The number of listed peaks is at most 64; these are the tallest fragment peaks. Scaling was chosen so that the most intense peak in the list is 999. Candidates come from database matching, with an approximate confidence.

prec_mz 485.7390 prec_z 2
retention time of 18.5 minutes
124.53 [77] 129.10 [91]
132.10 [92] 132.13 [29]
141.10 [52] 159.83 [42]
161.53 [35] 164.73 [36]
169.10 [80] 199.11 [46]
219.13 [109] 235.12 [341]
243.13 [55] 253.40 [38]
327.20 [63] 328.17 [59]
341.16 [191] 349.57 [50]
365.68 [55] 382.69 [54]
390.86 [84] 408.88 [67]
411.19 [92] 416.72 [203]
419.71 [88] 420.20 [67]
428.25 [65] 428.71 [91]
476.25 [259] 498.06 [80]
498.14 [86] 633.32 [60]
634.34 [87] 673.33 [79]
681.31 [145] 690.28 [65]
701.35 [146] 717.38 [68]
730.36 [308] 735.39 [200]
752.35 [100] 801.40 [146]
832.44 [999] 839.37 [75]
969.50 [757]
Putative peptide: APNPDWASL (probable, 90%)
Elemental formula: C44H63N11O14; Precursor error: +8.1 ppm; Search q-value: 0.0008; Source protein: Arf-GAP with GTPase, ANK repeat and PH domain-containing protein 3 (AGAP3, Q96P47); Location: 646-654; Taxon: Homo sapiens
Ions assigned:
132.10,y1
141.10,a2
169.10,b2
219.13,y2
476.25,y4
681.31,b6
752.35,b7
839.37,b8

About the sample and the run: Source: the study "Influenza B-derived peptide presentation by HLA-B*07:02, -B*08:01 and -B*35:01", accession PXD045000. The sample material stems from Homo sapiens. Experimental condition: strain: C1R.B*35:01; material: B-lymphoblastoid cells; genotype: transfected with HLA-B*35:01; treatment: uninfected; extract: HLA class I peptides immunopurified with W6/32 antibody; fraction: pool 5. No protease digestion was performed before the peptides were measured. The instrument in this experiment was Q Exactive.